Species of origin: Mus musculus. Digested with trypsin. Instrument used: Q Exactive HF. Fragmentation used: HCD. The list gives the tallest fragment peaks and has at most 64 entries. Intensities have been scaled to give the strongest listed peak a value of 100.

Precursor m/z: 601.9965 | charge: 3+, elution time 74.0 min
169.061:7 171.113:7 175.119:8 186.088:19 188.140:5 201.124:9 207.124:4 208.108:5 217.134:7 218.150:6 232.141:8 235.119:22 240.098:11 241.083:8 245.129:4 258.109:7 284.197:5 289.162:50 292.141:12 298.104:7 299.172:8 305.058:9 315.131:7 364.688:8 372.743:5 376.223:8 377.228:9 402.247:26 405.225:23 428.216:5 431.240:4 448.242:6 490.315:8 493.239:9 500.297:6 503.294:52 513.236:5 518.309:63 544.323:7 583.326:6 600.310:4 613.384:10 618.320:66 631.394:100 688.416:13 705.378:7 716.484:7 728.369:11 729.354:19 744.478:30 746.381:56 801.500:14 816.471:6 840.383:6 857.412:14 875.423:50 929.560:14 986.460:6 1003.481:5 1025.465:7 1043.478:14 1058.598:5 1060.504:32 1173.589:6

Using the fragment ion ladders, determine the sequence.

The precursor ion at m/z 601.9965 carries charge 3+, so its neutral mass is 1802.968 Da.

Here is the y series, read from the C-terminus and starting from water plus a proton (19.018):
y1 175.119: +156.101 = R
y2 232.141: +57.022 = G
y3 289.162: +57.021 = G
y4 402.247: +113.085 = L/I
y5 503.294: +101.047 = T
y6 618.320: +115.026 = D
y7 746.381: +128.061 = Q
y8 875.423: +129.042 = E
y9 1003.481: +128.058 = Q
y10 1060.504: +57.023 = G
y11 1173.589: +113.085 = L/I
Gap between the last y ion and the whole peptide (MH+): 630.39 = an open gap

b-ion series, N-terminus onward, starting at 1.007 (a proton):
b2 235.119: +234.112 = a gap that fits A + Y, or F + S, or H + P (order open)
b3 292.141: +57.022 = G
b4 405.225: +113.084 = L/I
b5 518.309: +113.084 = L/I
b6 631.394: +113.085 = L/I
b7 744.478: +113.084 = L/I
b8 801.500: +57.022 = G
b9 929.560: +128.060 = Q
b10 1058.598: +129.038 = E

Partial sequence: [234.112 Da]GLLLLGQEQDTLGGR. L = Leu or Ile.

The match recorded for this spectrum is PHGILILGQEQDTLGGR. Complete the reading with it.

234.112: PH, 234.112 by calculation
Total: 1802.964 Da calculated, 1802.968 Da from the precursor.

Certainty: high, 98%
Peaks accounted for:
- 171.113: int(GI)
- 175.119: y1
- 186.088: int(GQ)
- 207.124: a2
- 232.141: y2
- 235.119: b2
- 240.098: int(QE-H2O)
- 258.109: int(QE)
- 284.197: int(GIL)
- 289.162: y3
- 292.141: b3
- 299.172: int(LGQ)
- 315.131: int(GQE)
- 364.688: y7-H2O 2+
- 372.743: b7 2+
- 377.228: a4
- 402.247: y4
- 405.225: b4
- 428.216: int(LGQE)
- 490.315: a5
- 493.239: y9-H2O 2+
- 500.297: b5-H2O
- 503.294: y5
- 518.309: b5
- 600.310: y6-H2O
- 613.384: b6-H2O
- 618.320: y6
- 631.394: b6
- 716.484: a7
- 728.369: y7-H2O
- 729.354: y7-NH3
- 744.478: b7
- 746.381: y7
- 801.500: b8
- 857.412: y8-H2O
- 875.423: y8
- 929.560: b9
- 986.460: y9-NH3
- 1003.481: y9
- 1043.478: y10-NH3
- 1058.598: b10
- 1060.504: y10
- 1173.589: y11